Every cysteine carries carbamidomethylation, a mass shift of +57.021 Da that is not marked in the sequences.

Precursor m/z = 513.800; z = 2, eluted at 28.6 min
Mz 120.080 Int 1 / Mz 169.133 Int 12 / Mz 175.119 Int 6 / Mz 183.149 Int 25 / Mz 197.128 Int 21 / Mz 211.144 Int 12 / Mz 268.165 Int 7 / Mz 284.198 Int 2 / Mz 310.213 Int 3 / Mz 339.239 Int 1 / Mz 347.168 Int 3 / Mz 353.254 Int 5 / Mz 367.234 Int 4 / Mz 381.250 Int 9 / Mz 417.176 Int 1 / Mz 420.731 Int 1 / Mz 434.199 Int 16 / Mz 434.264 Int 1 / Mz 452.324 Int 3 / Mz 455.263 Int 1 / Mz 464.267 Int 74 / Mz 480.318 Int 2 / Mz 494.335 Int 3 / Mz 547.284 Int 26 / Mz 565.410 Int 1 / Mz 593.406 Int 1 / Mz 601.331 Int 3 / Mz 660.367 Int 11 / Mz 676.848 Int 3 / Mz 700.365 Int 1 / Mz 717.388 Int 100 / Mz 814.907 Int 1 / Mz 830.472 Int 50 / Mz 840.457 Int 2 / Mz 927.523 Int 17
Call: VPIGLISGDR, probability 0.99
Modifications: none; Formula: C45H79N13O14; From protein: D-aminopeptidase (dppA, A0A0D8FT29); Location: 148-157; Organism: Ferrimicrobium acidiphilum
Peak annotations:
ion	m/z
a2	169.133
y1	175.119
internal PI-CO	183.149
b2	197.128
internal PI	211.144
internal PIG	268.165
internal IGL	284.198
b3	310.213
a4	339.239
y3	347.168
b4	367.234
internal PIGL	381.250
y4-NH3	417.176
y4	434.199
a5	452.324
y9-H2O 2+	455.263
y9 2+	464.267
b5	480.318
internal PIGLI	494.335
y5	547.284
a6	565.410
b6	593.406
y6	660.367
y7-NH3	700.365
y7	717.388
y8	830.472
y9	927.523

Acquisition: The sample was taken from Ferrimicrobium acidiphilum DSM 19497. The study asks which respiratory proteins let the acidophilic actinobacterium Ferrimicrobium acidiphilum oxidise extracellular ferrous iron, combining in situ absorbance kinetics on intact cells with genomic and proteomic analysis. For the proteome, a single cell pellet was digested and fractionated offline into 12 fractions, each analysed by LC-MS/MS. Conditions of this sample: strain: DSM 19497; material: cells. The protein sample was treated with trypsin for digestion. Fragment spectra were generated by HCD and measured on Orbitrap Fusion.